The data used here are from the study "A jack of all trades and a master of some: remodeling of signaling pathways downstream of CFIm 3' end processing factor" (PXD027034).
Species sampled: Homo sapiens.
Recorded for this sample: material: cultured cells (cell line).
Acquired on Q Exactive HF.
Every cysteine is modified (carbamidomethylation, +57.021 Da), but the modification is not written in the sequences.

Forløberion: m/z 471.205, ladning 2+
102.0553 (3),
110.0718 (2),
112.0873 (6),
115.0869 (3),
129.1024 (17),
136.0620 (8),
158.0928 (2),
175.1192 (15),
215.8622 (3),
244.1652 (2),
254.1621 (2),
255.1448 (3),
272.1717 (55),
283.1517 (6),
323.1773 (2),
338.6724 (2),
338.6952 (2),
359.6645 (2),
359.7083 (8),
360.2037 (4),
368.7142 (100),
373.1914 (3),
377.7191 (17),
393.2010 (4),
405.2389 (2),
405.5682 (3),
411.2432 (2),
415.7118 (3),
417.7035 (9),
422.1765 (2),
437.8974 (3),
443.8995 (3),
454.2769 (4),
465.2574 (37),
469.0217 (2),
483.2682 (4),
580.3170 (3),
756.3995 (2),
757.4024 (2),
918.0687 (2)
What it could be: no reliable match